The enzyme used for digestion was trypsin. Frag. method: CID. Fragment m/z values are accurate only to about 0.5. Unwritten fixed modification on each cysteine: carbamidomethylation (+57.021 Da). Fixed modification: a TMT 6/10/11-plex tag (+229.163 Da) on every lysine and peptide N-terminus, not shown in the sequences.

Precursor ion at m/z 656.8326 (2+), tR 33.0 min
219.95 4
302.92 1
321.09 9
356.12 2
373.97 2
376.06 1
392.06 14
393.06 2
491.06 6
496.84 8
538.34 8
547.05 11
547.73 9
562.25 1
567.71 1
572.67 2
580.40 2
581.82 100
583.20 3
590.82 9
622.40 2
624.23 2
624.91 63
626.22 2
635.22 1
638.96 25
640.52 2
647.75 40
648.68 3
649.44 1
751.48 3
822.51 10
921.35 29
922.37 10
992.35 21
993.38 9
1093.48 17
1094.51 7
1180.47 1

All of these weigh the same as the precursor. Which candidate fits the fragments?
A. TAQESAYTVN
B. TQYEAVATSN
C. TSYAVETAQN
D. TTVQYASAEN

Answer: B (TQYEAVATSN).

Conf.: 99%
Fragment assignments:
219.95: y2
321.09: y3
392.06: y4
491.06: y5
751.48: b4
822.51: b5
921.35: b6
992.35: b7
1093.48: b8
1180.47: b9
647.75: prec-H2O++
393.06: y4 M+1
922.37: b6 M+1
993.38: b7 M+1
1094.51: b8 M+1